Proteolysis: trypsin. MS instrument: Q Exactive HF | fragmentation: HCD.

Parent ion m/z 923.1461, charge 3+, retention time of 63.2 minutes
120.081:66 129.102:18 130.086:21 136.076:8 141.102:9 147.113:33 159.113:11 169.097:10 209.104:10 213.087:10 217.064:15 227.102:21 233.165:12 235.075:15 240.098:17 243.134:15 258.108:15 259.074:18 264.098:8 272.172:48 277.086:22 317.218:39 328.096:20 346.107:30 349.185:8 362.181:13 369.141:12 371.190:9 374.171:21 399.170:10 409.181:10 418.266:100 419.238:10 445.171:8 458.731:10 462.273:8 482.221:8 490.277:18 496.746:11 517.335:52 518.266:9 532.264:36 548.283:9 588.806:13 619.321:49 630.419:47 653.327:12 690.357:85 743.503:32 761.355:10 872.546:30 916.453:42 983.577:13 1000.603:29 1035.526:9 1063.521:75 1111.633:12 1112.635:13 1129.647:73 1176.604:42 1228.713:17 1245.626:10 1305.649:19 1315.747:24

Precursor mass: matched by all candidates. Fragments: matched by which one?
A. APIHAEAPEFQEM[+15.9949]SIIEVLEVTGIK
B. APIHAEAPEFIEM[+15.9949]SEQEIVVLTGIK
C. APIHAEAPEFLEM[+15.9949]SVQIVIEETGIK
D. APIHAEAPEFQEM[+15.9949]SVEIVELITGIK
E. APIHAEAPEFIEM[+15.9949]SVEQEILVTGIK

Selected: E, APIHAEAPEFIEM[+15.9949]SVEQEILVTGIK. The matched b and y ions number 14 for A, 20 for B, 20 for C, 14 for D and 25 for E.

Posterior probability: 0.99
Peak labels:
120.081: imm F
129.102: y(1)-H2O
130.086: y(1)-NH3
141.102: a(2)
147.113: y(1)
159.113: y(3)²⁺
169.097: b(2)
209.104: internal HA
217.064: internal M[+15.9949]S-H2O
227.102: internal PE
235.075: internal M[+15.9949]S
240.098: internal EQ-H2O
243.134: internal IE
258.108: internal EQ
259.074: internal EM[+15.9949]-H2O
277.086: internal EM[+15.9949]
317.218: y(3)
371.190: internal QEI
374.171: internal PEF
409.181: internal HAEA
418.266: y(4)
419.238: b(4)
458.731: b(9)²⁺
490.277: b(5)
517.335: y(5)
532.264: b(10)²⁺
548.283: internal PIHAE
588.806: b(11)²⁺
619.321: b(6)
630.419: y(6)
653.327: b(12)²⁺
690.357: b(7)
743.503: y(7)
761.355: b(14)-H2O²⁺
872.546: y(8)
916.453: b(9)
983.577: y(9)-NH3
1000.603: y(9)
1035.526: a(10)
1063.521: b(10)
1111.633: y(10)-H2O
1112.635: y(10)-H2O 13C
1129.647: y(10)
1176.604: b(11)
1228.713: y(11)
1245.626: b(23)-H2O²⁺
1305.649: b(12)
1315.747: y(12)